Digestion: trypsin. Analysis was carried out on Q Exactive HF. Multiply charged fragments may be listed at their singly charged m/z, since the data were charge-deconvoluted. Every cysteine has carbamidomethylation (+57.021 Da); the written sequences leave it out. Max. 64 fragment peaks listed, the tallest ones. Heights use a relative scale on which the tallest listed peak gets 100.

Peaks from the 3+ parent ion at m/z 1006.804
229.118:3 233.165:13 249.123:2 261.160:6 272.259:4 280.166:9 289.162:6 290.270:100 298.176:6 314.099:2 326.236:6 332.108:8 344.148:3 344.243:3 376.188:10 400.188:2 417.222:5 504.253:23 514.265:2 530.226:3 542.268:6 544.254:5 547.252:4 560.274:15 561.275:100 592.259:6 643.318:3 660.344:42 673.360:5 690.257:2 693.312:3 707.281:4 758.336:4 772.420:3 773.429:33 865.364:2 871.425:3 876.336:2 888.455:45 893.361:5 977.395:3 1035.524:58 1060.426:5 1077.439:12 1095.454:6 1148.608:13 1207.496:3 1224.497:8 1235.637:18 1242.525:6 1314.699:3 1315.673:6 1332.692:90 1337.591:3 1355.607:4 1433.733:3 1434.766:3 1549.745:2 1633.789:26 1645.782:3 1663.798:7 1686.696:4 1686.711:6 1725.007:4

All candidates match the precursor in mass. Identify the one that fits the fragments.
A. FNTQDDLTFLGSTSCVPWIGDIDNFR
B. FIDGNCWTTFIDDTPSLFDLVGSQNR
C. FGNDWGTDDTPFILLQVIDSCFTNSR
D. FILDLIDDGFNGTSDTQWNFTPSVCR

B
The b and y ion matches total 0 for A, 22 for B, 1 for C and 1 for D.

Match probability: 99%
Peak labels: internal-ID = 229.118, a2 = 233.165, internal-TF = 249.123, b2 = 261.160, internal-PSL-H2O = 280.166, y2 = 289.162, internal-PSL = 298.176, internal-DDT-H2O = 314.099, internal-DDT = 332.108, internal-IDD = 344.148, b3 = 376.188, y3 = 417.222, y4 = 504.253, b5-NH3 = 530.226, y5-NH3 = 544.254, b5 = 547.252, internal-PSLFD = 560.274, y5 = 561.275, y6-NH3 = 643.318, y6 = 660.344, internal-PSLFDL = 673.360, b6-NH3 = 690.257, b6 = 707.281, y7 = 773.429, a7 = 865.364, y8-NH3 = 871.425, b7-NH3 = 876.336, y8 = 888.455, b7 = 893.361, y9 = 1035.524, b9-H2O = 1077.439, b9 = 1095.454, y10 = 1148.608, y11 = 1235.637, b10 = 1242.525, y12-NH3 = 1315.673, y12 = 1332.692, b11-H2O = 1337.591, b11 = 1355.607, y13 = 1433.733, y15-H2O = 1645.782, y15 = 1663.798, b14 = 1686.711